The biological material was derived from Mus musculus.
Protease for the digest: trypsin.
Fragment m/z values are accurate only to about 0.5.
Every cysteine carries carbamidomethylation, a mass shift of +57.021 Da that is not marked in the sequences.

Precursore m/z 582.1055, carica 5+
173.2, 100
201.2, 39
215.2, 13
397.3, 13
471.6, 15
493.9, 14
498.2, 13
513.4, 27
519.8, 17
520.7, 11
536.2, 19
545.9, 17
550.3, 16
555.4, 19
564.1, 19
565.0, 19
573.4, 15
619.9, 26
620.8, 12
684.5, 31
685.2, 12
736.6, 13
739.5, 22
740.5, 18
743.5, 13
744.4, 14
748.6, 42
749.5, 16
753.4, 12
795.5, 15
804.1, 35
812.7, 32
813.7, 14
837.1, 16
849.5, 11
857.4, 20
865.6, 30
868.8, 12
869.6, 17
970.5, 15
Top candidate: SLLSGNQDKNLLQQEEERAPATSHLK, probability 90%
Calculated mass: 2905.4894 Da | Precursor error: +0.6 ppm | Cleavages seen: 8 of 25 | Taxon: Mus musculus | Observed mass: 2905.491 Da | Order not fixed by the main ion series: S1-L2, L3-L11, E16-A19, P20-S23, H24-K26
Peak annotations: a2 (173.2), b2 (201.2), y3 (397.3), y10++ or b6-NH3 (555.4), y11++ (619.9), y12++ (684.5), y19+++ or y7-NH3 (736.6), y13-H2O++ (739.5), y13++ (748.6), y7 (753.4), y14++ (812.7), y15++ (868.8)